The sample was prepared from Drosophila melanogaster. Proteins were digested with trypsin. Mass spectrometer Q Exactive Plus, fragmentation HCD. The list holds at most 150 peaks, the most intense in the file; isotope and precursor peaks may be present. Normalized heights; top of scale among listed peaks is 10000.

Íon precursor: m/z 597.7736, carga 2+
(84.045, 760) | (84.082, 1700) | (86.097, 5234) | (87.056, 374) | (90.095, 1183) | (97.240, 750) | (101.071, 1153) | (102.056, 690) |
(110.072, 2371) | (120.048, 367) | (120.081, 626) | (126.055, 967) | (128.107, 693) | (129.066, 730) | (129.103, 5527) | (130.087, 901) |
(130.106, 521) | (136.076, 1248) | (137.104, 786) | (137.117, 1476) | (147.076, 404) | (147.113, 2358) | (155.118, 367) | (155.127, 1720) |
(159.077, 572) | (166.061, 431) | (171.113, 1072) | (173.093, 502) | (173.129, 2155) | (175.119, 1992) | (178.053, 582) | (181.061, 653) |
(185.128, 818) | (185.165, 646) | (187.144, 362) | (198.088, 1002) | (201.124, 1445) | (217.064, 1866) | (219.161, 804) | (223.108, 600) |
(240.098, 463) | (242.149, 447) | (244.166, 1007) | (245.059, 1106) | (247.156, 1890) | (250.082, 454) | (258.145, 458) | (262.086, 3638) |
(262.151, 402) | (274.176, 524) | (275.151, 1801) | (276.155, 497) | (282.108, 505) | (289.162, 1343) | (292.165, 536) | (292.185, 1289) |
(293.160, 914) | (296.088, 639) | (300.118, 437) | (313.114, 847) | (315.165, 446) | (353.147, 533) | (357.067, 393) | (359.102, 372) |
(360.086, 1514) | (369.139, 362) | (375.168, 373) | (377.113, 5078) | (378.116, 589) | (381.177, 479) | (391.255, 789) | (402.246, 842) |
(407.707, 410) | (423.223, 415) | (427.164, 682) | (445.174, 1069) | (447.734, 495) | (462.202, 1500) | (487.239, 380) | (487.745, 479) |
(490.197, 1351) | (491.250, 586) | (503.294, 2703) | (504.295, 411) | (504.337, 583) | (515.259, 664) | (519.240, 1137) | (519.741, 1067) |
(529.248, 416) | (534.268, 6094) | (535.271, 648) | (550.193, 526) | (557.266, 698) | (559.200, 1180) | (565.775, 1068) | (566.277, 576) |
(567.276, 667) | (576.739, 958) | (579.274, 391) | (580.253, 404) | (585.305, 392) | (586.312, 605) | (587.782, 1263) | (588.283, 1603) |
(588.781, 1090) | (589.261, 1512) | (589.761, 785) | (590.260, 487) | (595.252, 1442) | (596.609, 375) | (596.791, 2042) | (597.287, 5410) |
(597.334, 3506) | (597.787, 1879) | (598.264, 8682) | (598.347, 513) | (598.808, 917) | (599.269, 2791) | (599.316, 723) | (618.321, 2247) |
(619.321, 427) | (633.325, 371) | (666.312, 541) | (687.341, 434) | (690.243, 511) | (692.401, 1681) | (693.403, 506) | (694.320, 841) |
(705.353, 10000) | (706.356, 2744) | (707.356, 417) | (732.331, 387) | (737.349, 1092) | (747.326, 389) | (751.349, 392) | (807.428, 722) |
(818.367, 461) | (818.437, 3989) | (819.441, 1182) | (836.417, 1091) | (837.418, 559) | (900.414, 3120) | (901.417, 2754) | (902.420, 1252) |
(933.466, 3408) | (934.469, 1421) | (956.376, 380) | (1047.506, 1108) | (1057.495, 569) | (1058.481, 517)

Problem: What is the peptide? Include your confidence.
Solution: M(+15.99)NDISDTINR, high

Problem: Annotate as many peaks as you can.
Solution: 705.35: y6 | 86.10: imm L/I | 377.11: b3 | 818.44: y7 | 262.09: b2 | 933.47: y8 | 706.36: y6 13C | 503.29: y4 | 618.32: y5 | 175.12: y1 | 360.09: b3-NH3 | 589.26: p-NH3²⁺ | 462.20: a4 | 934.47: y8 13C | 490.20: b4 | 289.16: y2 | 819.44: y7 13C | 1047.51: y9 | 245.06: b2-NH3 | 565.78: p-CH4SO²⁺ | 198.09: b2-CH4SO | 313.11: b3-CH4SO | 402.25: y3 | 589.76: p-NH3²⁺ 13C | 378.12: b3 13C | 566.28: p-CH4SO²⁺ 13C | 590.26: p-NH3²⁺ 13C2 | 687.34: y6-H2O | 619.32: y5 13C | 707.36: y6 13C2 | 504.30: y4 13C | 87.06: imm N | 359.10: b3-H2O | 120.05: a1

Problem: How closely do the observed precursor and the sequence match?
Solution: A theoretical m/z of 597.7746 puts the error at -1.7 ppm.